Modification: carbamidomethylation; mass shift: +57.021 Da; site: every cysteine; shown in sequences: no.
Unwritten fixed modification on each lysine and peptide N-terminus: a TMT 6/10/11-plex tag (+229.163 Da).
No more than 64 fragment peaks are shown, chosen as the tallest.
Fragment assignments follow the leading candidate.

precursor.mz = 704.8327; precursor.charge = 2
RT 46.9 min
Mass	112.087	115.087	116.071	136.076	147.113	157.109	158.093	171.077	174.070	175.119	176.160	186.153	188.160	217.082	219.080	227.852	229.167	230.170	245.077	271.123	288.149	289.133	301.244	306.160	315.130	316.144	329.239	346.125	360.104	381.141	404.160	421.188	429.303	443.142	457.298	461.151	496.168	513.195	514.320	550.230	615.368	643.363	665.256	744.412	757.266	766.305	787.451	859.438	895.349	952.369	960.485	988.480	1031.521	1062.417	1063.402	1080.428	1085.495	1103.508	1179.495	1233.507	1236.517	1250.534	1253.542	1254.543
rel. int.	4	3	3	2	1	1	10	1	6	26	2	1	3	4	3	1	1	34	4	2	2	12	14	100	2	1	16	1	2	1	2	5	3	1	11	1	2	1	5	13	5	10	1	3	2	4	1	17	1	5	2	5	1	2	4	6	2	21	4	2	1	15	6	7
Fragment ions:
m/z 175.119: y1
m/z 306.160: y2
m/z 421.188: y3
m/z 550.230: y4
m/z 665.256: y5
m/z 766.305: y6
m/z 895.349: y7
m/z 952.369: y8
m/z 1080.428: y9
m/z 329.239: b1
m/z 457.298: b2
m/z 514.320: b3
m/z 643.363: b4
m/z 744.412: b5
m/z 859.438: b6
m/z 988.480: b7
m/z 1103.508: b8
m/z 157.109: y1-H2O
m/z 158.093: y1-NH3
m/z 288.149: y2-H2O
m/z 289.133: y2-NH3
m/z 404.160: y3-NH3
m/z 1062.417: y9-H2O
m/z 1063.402: y9-NH3
m/z 1085.495: b8-H2O
m/z 301.244: a1
m/z 429.303: a2
m/z 615.368: a4
m/z 960.485: a7
m/z 217.082: int. TD
m/z 245.077: int. DE
m/z 315.130: int. QGE
m/z 346.125: int. ETD
m/z 360.104: int. DED
m/z 461.151: int. TDED
m/z 112.087: imm. R-NH3
m/z 230.170: intact tag
Best match: VQGETDEDMR [confident]
Mods: only the fixed ones
Chemical formula: C53[13C]4H94N15[15N]O23S
Share of listed intensity explained: 82%
Backbone bonds with an ion: 9 of 9
Observed mass: 1407.651 Da

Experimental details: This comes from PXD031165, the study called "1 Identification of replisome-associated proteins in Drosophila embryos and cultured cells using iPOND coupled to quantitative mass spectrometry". The sample was taken from Drosophila melanogaster. iPOND (isolation of proteins on nascent DNA) coupled to TMT quantitative proteomics was used to identify replication fork-associated proteins in post-MZT Drosophila embryos and cultured S2 cells. EdU pulse-labelled samples were compared with thymidine chase controls across biological replicates multiplexed in one TMT experiment per system. Experimental condition: extract: iPOND streptavidin pull-down of EdU-labelled nascent chromatin; multiplexed conditions: EdU pulse and thymidine chase replicates. The digesting enzyme was trypsin. The data were collected using HCD fragmentation.